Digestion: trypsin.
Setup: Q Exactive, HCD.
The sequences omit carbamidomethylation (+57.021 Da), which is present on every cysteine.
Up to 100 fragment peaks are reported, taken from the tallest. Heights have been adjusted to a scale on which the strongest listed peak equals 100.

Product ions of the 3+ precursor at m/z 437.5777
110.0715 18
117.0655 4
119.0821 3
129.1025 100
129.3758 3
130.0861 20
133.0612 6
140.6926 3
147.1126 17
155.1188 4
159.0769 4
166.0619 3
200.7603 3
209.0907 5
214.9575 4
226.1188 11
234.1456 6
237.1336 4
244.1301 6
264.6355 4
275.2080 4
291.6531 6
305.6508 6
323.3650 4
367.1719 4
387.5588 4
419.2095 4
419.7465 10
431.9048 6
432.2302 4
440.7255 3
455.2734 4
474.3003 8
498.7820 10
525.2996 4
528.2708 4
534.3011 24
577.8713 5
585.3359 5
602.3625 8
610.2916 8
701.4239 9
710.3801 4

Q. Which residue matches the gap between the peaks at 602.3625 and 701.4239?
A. The peaks are 99.0614 apart, matching valine (V) with residue mass 99.0684.

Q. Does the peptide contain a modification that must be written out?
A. No reportable modification.

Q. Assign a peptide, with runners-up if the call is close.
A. DKASAHVQAGAKK 0.99

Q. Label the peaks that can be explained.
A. y(1)-H2O 129.1025, y(11)++ 534.3011, y(1)-NH3 130.0861, immonium H 110.0715, y(1) 147.1126, b(2)-H2O 226.1188, y(8)++ 419.7465, y(10)++ 498.7820, y(7) 701.4239, y(6) 602.3625, b(6) 610.2916, y(5) 474.3003, parent-NH3+++ 431.9048, b(6)++ 305.6508, b(2) 244.1301, y(6)-NH3 585.3359, internal ASAH 367.1719, y(11)-H2O++ 525.2996, y(9)++ 455.2734, internal AS 159.0769, y(2) 275.2080, b(8)++ 419.2095, internal HV 237.1336

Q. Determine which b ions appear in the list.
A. b2, b6 and b8.